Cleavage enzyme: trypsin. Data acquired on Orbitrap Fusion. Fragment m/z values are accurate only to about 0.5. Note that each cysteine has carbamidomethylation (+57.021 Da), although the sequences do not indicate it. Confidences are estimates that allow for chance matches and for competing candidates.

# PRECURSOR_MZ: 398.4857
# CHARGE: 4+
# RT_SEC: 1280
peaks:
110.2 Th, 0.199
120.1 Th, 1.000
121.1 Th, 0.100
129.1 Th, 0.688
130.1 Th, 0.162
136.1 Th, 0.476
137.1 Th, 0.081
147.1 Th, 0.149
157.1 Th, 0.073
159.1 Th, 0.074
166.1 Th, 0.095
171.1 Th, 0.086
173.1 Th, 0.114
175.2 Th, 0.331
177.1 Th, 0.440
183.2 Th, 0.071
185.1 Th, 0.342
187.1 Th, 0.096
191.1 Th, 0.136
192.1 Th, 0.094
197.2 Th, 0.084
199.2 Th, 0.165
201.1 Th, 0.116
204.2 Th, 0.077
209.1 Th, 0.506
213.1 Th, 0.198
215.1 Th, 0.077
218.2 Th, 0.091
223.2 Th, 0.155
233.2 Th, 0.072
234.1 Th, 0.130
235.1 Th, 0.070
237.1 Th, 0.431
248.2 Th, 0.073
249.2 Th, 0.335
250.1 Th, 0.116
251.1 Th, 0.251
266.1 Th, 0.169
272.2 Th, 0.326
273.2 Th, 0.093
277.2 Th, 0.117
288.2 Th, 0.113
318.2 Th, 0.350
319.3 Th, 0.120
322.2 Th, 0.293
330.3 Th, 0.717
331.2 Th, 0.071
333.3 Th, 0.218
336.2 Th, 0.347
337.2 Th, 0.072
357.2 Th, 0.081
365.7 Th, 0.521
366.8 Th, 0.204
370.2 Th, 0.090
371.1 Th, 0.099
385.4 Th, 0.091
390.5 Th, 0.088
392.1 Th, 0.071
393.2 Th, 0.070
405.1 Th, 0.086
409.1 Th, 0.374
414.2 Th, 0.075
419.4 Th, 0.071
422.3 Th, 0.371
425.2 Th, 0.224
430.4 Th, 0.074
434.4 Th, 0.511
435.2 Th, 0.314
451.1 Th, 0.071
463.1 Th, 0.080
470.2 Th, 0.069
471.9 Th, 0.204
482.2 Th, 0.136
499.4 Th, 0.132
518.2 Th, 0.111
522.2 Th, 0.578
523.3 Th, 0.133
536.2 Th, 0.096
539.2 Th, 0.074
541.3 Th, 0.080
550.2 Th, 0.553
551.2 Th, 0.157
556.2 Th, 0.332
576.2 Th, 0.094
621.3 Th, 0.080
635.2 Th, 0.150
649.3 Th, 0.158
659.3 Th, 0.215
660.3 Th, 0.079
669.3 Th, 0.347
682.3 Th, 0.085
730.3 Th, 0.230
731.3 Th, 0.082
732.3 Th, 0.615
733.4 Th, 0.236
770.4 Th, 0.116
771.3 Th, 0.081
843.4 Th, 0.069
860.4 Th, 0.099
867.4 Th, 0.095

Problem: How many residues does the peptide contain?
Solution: The peptide has 14 residues.

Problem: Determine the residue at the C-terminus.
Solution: Arginine, written R.

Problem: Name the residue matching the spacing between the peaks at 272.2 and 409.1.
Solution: Gap: 136.9 | Match: histidine (H) | Residue mass: 137.1

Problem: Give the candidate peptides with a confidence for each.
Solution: HVVVDVVLAHIHPR (99%)

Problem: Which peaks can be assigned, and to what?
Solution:
y5^2	330.3
y4	522.2
b5	550.2
y6^2 or b7-H2O^2	365.7
a2	209.1
b2	237.1
y3	409.1
y7^2	422.3
b3	336.2
y1	175.2
y2	272.2
y5	659.3
y8^2	471.9
b6	649.3
b5 isotope	551.2
y4 isotope	523.3
b4^2	218.2
y1-H2O	157.1
y3-NH3	392.1

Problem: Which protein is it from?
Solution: GST-containing FLYWCH zinc-finger protein (gfzf, Q6NP69, Drosophila melanogaster), residues 76 to 89.

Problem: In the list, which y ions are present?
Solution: y1, y2, y3, y4, y5, y7 and y8.